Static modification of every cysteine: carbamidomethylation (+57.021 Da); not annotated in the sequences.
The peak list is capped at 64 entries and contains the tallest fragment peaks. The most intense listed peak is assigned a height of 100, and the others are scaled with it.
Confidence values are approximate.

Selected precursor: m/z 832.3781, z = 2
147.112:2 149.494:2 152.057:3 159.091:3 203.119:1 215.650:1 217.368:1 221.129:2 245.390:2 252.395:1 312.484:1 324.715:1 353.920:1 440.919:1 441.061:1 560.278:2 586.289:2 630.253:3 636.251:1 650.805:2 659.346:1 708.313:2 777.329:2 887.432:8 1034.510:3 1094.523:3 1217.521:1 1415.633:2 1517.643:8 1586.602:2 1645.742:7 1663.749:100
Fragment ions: y1 +K = 147.112; y7 = 887.432; y8 +F = 1034.510; y9²⁺ +H = 586.289; y10²⁺ +E = 650.805; y11 +D = 1415.633; y11²⁺ = 708.313; b5 = 630.253; b6 +F = 777.329; b12 = 1517.643; a2 = 221.129; p = 1663.749; immonium W = 159.091
Best match: TFDEHFPRGEWDK, probability 99%
Formula: C76H102N20O23 | Calculated mass: 1662.7427 Da | Backbone bonds with an ion: 6 of 12 | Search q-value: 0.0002 | Protein match: Serine/threonine-protein phosphatase Pgam5, mitochondrial (pgam-5, Q09422) | Measured neutral mass: 1662.742 Da | Stretches of unproven order: T1-F2, P7-D12

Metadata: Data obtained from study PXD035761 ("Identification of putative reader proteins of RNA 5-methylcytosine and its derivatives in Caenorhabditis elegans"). The material is from Caenorhabditis elegans. Sample details: material: whole worm lysate, RNA bait pulldown; time: gravid adult; medium: NGM plates with E. coli HB101. The digest was prepared with trypsin. For these measurements the instrument was Q Exactive. Multiply charged fragments may be listed at their singly charged m/z, since the data were charge-deconvoluted.